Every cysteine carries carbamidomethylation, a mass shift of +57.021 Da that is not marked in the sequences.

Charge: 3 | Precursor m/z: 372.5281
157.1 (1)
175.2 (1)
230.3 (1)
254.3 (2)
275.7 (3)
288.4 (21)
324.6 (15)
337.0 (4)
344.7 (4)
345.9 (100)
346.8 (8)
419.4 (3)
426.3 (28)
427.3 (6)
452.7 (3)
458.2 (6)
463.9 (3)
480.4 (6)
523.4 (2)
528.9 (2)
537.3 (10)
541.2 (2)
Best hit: RPGDDRFPR, probability 99%
PTMs: none
Molecular formula: C47H74N18O14
Precursor error: -0.6 ppm
Share of listed intensity explained: 72%
Bonds covered: 5 of 8
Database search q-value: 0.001
Protein match: pre-mRNA 3' end processing protein WDR33 (Wdr33, Q8K4P0)
Species: Mus musculus
Measured neutral mass: 1114.562 Da
Order not fixed by the main ion series: P2-D4, F7-P8
Peak assignments:
175.2	y(1)+
288.4	y(4)++
345.9	y(5)++
419.4	y(3)+
426.3	b(4)+
427.3	b(4)+ iso1
480.4	y(8)++
541.2	b(5)+

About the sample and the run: Origin (species): Mus musculus. Experimental condition: material: testis; treatment: anti-ASB1 immunoprecipitation; extract: immunoprecipitate, in-gel tryptic digest. Proteolysis: trypsin. Acquisition was done on LTQ Orbitrap Velos. The fragment scans are low resolution (about ±0.5 m/z).